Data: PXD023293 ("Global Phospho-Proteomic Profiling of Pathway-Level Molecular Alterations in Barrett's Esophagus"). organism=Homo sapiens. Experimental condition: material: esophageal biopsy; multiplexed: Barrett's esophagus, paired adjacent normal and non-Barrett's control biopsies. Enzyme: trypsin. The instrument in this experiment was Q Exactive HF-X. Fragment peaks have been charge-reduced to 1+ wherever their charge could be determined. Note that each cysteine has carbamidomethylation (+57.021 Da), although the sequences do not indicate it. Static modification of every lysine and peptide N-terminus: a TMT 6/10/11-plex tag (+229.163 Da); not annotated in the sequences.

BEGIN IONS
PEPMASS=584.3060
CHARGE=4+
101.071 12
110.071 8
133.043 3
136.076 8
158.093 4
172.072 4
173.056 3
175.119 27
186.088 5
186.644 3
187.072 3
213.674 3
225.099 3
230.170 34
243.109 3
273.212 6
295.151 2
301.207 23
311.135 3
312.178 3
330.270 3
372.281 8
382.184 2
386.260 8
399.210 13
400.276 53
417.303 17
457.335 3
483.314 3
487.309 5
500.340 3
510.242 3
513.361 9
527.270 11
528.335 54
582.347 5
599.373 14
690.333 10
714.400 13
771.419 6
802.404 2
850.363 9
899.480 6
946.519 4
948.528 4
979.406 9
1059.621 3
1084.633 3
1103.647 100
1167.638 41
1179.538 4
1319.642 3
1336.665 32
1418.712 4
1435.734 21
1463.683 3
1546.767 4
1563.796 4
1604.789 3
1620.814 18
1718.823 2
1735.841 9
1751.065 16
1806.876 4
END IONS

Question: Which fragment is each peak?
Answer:
y1: 175.119
y2: 312.178
y3: 399.210
y4: 527.270
y5: 690.333
y6: 850.363
y7: 979.406
y8: 1336.665
y9: 1435.734
y10: 1563.796
y11: 1620.814
y12: 1735.841
y13: 1806.876
b1: 301.207
b2: 400.276
b3: 528.335
b4: 599.373
b5: 714.400
b6: 771.419
b7: 899.480
y1-NH3: 158.093
y2-NH3: 295.151
y3-NH3: 382.184
y4-NH3: 510.242
y8-NH3: 1319.642
y9-NH3: 1418.712
y10-NH3: 1546.767
y11-NH3^2: 802.404
y12-NH3: 1718.823
b4-NH3: 582.347
a1: 273.212
a2: 372.281
a3: 500.340
internal DG: 173.056
internal GQ: 186.088
internal AD: 187.072
internal SH: 225.099
internal VK: 457.335
internal KE: 487.309
imm(Q): 101.071
imm(H): 110.071
imm(C(cam)): 133.043
imm(Y): 136.076
intact tag: 230.170

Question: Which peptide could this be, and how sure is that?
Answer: AVQADGQVKECYQSHR [0.99]

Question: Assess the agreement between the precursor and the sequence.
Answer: The computed m/z is 584.3061; the error is therefore -0.1 ppm.

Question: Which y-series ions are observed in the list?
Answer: y1, y2, y3, y4, y5, y6, y7, y8, y9, y10, y11, y12 and y13.

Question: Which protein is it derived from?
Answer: Programmed cell death 6-interacting protein (PDCD6IP, Q8WUM4), residues 502 to 517.

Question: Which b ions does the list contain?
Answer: b1, b2, b3, b4, b5, b6 and b7.